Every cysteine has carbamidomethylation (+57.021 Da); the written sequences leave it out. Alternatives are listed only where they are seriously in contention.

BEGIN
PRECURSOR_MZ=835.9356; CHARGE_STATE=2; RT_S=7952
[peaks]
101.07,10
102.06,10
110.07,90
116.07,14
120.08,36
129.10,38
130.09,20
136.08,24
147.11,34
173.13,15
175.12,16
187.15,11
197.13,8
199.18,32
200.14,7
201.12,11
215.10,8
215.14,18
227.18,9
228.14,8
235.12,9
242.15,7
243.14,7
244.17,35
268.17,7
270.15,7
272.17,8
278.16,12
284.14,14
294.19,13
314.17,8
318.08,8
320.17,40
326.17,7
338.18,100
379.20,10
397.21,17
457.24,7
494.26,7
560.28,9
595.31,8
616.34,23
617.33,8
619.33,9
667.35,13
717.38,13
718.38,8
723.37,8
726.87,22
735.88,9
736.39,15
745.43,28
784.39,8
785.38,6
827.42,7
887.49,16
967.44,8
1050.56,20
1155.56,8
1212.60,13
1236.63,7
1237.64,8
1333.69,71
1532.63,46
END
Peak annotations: y_1 +K (147.11) | y_2 +P (244.17) | y_6 (616.34) | y_7 +T (717.38) | y_9 +GI (887.49) | y_10 +Y (1050.56) | y_11 +W (1236.63) | y_12 +P (1333.69) | y_12 2+ (667.35) | y_13 2+ +H (735.88) | b_2 +SL (201.12) | b_3 +H (338.18) | y_1-H2O (129.10) | y_1-NH3 (130.09) | y_3-NH3 (314.17) | y_13-H2O 2+ (726.87) | b_3-H2O (320.17) | a_2 (173.13) | precursor-NH3 2+ (827.42) | internal IT-CO (187.15) | internal IT-H2O (197.13) | internal IT (215.14) | internal HP (235.12) | internal PW (284.14) | H immonium (110.07) | Y immonium (136.08) | y_11 isotope (1237.64)
Suggested sequence: SLHPWYGITPTSSPK
Chance of being right: 99%
PTMs: none
Formula: C78H115N19O22
Precursor mass error: +6.1 ppm
Explained intensity: 60%
Bonds covered: 9 of 14
Order not fixed by the main ion series: S1-L2, G7-I8, P10-S13

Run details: Species sampled: Homo sapiens. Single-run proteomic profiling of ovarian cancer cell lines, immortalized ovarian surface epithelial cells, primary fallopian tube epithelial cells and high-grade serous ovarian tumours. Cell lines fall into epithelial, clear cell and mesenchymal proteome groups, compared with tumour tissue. Sample conditions: material: cell line; strain: IOSE397. Proteins were proteolysed with trypsin. These are HCD spectra.